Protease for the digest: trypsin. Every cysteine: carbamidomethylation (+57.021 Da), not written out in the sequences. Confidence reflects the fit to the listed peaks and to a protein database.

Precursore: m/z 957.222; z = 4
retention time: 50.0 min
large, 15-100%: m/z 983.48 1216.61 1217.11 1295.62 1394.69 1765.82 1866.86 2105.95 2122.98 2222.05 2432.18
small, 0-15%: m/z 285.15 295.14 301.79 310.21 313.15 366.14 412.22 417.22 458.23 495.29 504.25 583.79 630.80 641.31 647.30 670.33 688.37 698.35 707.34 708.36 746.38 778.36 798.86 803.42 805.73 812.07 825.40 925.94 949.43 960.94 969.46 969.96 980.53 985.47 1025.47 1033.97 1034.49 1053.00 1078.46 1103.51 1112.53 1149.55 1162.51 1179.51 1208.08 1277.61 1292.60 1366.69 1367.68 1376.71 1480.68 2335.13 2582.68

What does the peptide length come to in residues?
38 residues in total.

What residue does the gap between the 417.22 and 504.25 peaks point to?
The distance between the peaks is 87.03, which fits the residue mass of serine (S), 87.03.

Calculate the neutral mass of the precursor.
The neutral mass is 3824.859 Da, from (m/z − 1.00728) × 4.

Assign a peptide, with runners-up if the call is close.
{"ATESSIVHGTPSQVPLVGQATGLDSTITEGNHHSGANR": "near certain, 99%"}

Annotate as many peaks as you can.
285.15 (internal VGQ), 295.14 (internal PSQ-18), 310.21 (internal VPL), 313.15 (internal PSQ), 412.22 (internal PSQV), 417.22 (y4), 495.29 (internal PLVGQ), 504.25 (y5), 641.31 (y6), 670.33 (b7-18), 746.38 (b15^2), 778.36 (y7), 825.40 (b8), 949.43 (y9), 960.94 (y19-17^2), 969.46 (y19^2), 969.96 (y19^2 isotope), 983.48 (b10), 1053.00 (y21-18^2), 1149.55 (b12-18), 1179.51 (y11), 1208.08 (y24-17^2), 1216.61 (y24^2), 1217.11 (b25^2), 1277.61 (b13-18), 1292.60 (y12), 1295.62 (b13), 1366.69 (a14), 1394.69 (b14), 1480.68 (y14), 1765.82 (y17), 1866.86 (y18), 2105.95 (y21-17), 2122.98 (y21), 2222.05 (y22), 2335.13 (y23), 2432.18 (y24)

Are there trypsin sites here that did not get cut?
Missed cleavages: none.

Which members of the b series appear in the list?
b8, b10, b13, b14, b15 and b25.

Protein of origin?
F-box domain-containing protein (SMACR_03920, A0A8S8ZZU2), residues 714 to 751.

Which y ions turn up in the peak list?
y4, y5, y6, y7, y9, y11, y12, y14, y17, y18, y19, y21, y22, y23 and y24.